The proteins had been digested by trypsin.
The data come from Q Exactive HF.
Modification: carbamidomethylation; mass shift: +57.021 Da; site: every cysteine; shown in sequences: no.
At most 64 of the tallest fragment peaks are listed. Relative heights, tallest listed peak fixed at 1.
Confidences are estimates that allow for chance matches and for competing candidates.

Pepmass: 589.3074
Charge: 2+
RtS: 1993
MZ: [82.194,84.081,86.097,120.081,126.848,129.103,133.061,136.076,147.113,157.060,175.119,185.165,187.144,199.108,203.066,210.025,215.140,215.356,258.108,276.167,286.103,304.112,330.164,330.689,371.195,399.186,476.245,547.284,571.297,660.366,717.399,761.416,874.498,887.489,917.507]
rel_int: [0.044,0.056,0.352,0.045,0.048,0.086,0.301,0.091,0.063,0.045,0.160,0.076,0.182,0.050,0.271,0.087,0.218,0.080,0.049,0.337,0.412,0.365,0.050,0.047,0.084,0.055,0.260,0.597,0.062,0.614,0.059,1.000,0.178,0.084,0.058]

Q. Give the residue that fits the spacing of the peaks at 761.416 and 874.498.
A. Taking the difference yields 113.082, in agreement with leucine or isoleucine (L/I), residue mass 113.084.

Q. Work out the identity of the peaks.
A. 761.42 y7 | 660.37 y6 | 547.28 y5 | 286.10 b3-H2O | 304.11 b3 | 86.10 L/I immonium | 276.17 y2 | 203.07 b2 | 476.25 y4 | 215.14 int. TL | 187.14 int. TL-CO | 874.50 y8 | 175.12 y1 | 399.19 b4-H2O | 330.16 int. DTL | 330.69 y6^2

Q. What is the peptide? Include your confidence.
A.
- SDTLTLAAETR	99%

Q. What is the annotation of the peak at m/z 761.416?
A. Assignment for m/z 761.416: y7, i.e. the last 7 residues (TLAAETR), charge 1+.

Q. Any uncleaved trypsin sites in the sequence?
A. None present.

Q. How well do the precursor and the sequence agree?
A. Compared with the calculated m/z (589.3066), the error amounts to +1.4 ppm.

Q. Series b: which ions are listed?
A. b2 and b3.